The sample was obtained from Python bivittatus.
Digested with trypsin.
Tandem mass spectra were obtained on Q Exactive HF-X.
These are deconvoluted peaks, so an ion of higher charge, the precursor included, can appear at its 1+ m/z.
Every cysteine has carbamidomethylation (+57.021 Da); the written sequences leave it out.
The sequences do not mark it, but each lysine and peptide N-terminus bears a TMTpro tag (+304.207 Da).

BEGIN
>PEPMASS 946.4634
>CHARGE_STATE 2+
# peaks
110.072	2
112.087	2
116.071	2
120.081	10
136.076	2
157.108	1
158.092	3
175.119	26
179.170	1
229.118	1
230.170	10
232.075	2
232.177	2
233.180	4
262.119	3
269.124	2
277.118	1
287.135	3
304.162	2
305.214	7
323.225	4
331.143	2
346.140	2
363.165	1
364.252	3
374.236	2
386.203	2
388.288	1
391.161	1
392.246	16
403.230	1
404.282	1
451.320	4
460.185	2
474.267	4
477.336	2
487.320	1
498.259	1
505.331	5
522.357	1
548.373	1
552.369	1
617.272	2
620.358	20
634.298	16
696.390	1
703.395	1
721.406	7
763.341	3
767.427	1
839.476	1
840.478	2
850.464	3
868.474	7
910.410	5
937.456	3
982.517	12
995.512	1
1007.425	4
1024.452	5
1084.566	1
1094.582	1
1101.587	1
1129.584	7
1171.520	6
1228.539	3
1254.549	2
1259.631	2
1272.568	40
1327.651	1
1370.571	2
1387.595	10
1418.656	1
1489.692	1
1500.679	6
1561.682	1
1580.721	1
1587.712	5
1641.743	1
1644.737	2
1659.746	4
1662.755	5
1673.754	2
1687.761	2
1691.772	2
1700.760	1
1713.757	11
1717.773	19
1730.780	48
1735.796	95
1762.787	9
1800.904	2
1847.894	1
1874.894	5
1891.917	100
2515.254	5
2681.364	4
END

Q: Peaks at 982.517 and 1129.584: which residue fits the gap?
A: A difference of 147.067 is observed; it matches phenylalanine (F), residue mass 147.068.

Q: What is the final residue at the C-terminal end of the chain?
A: Arginine, R.

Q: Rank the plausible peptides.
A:
* SIDTFNFECAVER: near certain

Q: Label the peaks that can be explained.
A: 175.119 = y1; 304.162 = y2; 403.230 = y3; 474.267 = y4; 634.298 = y5; 763.341 = y6; 910.410 = y7; 1024.452 = y8; 1171.520 = y9; 1272.568 = y10; 1387.595 = y11; 1500.679 = y12; 392.246 = b1; 505.331 = b2; 620.358 = b3; 721.406 = b4; 868.474 = b5; 982.517 = b6; 1129.584 = b7; 1418.656 = b9; 1489.692 = b10; 157.108 = y1-18; 158.092 = y1-17; 287.135 = y2-17; 386.203 = y3-17; 617.272 = y5-17; 1007.425 = y8-17; 1254.549 = y10-18; 1370.571 = y11-17; 487.320 = b2-18; 703.395 = b4-18; 850.464 = b5-18; 364.252 = a1; 477.336 = a2; 840.478 = a5; 1101.587 = a7; 937.456 = p-18^2+; 1891.917 = p; 229.118 = ID internal; 232.075 = CA internal; 262.119 = FN internal; 277.118 = FE internal; 331.143 = CAV internal; 363.165 = TFN internal; 391.161 = NFE internal; 460.185 = ECAV internal; 112.087 = imm. R-17; 120.081 = imm. F; 305.214 = tag ion